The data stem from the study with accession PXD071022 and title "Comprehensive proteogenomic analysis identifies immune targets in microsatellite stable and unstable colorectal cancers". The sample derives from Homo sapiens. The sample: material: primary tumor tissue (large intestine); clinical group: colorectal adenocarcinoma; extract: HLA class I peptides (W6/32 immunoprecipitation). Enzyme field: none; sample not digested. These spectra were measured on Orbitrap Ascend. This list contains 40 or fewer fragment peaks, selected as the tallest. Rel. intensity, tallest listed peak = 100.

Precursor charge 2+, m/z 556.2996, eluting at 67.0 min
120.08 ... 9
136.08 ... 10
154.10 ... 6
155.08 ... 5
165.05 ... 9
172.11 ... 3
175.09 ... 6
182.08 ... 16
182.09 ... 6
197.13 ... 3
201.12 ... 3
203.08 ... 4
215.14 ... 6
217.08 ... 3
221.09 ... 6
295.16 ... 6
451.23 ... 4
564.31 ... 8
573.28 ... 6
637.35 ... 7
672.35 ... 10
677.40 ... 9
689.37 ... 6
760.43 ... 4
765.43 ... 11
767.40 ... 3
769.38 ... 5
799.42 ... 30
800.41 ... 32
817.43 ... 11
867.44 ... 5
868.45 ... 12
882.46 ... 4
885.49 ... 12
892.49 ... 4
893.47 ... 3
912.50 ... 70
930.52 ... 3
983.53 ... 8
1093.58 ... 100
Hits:
#1 QAFSRVQIY	99%
Modified residues: none
Calculated monoisotopic mass: 1110.5822 Da
Intensity explained: 51%
Cleavages seen: 6 of 8
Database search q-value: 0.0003
Taxon: Homo sapiens
Neutral mass: 1110.585 Da
Ions assigned: imm. F at 120.08; imm. Y at 136.08; a2 at 172.11; y1 at 182.08; b2-H2O at 182.09; y2 at 295.16; b5-NH3 at 573.28; b6-NH3 at 672.35; b6 at 689.37; y6 at 765.43; b7-H2O at 799.42; b7-NH3 at 800.41; b7 at 817.43; y7 at 912.50; b8 at 930.52; y8 at 983.53